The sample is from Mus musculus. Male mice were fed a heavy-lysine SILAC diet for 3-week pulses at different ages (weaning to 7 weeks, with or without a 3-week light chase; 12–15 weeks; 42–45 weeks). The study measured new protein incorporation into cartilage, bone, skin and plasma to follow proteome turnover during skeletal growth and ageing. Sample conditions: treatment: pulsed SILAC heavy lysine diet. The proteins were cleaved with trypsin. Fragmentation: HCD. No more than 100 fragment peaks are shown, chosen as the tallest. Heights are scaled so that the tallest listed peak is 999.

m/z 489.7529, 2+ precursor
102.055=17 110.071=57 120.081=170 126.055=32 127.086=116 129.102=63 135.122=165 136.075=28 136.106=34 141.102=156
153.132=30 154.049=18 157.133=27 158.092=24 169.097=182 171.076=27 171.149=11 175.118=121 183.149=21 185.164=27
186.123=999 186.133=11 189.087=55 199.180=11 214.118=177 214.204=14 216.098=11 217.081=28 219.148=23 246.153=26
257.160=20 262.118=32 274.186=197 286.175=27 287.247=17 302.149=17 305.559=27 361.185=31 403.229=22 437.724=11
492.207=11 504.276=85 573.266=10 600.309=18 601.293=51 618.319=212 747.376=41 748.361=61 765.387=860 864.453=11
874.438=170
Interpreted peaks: 175.118 y1 +R, 274.186 y2 +V, 403.229 y3 +E, 504.276 y4 +T, 618.319 y5 +N, 765.387 y6 +F, 864.453 y7 +V, 214.118 b2 +NV, 361.185 b3 +F, 158.092 y1-NH3, 257.160 y2-NH3, 600.309 y5-H2O, 601.293 y5-NH3, 747.376 y6-H2O, 748.361 y6-NH3, 186.123 a2, 216.098 internal-NT, 262.118 internal-FN, 492.207 internal-FNTE, 102.055 immonium E, 120.081 immonium F
Peptide candidates:
1. NVFNTEVR	99%
Monoisotopic mass: 977.4930 Da
Precursor mass error: -1.8 ppm
Bond coverage: 7 of 7
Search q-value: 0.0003